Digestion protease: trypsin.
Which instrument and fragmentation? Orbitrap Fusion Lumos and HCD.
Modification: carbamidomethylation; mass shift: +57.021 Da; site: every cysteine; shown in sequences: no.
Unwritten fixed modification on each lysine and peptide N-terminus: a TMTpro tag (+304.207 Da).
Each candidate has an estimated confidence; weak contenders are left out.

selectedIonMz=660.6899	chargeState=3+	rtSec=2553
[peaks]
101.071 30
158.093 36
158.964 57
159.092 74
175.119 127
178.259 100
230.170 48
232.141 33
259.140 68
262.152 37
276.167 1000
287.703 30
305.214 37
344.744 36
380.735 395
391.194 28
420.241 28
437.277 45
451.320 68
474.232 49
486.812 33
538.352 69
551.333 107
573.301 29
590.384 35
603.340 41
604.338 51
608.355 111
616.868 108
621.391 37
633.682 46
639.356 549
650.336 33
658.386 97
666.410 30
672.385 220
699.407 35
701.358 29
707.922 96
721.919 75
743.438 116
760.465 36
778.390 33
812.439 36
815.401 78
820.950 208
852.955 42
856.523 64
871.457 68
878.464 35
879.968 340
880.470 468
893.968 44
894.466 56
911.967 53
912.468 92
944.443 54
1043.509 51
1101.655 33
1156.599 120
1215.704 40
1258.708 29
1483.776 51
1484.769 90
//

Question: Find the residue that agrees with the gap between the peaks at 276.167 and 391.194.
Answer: The gap equals 115.027 and corresponds to aspartate (D), which has a residue mass of 115.027.

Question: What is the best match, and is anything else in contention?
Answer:
1. IRADIVENQVM[Oxidation]DTR - confident

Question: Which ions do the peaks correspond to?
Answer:
175.12  y1 +R
276.17  y2 +T
391.19  y3 +D
287.70  b2^2 +IR
760.47  b4 +AD
380.74  b4^2
437.28  b5^2 +I
486.81  b6^2 +V
1101.66  b7 +E
551.33  b7^2
1215.70  b8 +N
608.36  b8^2
672.39  b9^2 +Q
721.92  b10^2 +V
852.96  b12^2 +M[Oxidation]D
158.09  y1-NH3
259.14  y2-NH3
474.23  y4-CH4SO
573.30  y5-CH4SO
701.36  y6-CH4SO
815.40  y7-CH4SO
944.44  y8-CH4SO
1043.51  y9-CH4SO
1156.60  y10-CH4SO
743.44  b4-NH3
856.52  b5-NH3
894.47  b13-H2O^2
639.36  precursor-CH4SO^3
101.07  imm Q
305.21  whole tag

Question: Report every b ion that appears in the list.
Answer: b2, b4, b5, b6, b7, b8, b9, b10 and b12.

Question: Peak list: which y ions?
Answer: y1, y2 and y3.

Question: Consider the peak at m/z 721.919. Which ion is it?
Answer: m/z 721.919, ion b10^2, the first 10 residues (IRADIVENQV), charge 2+.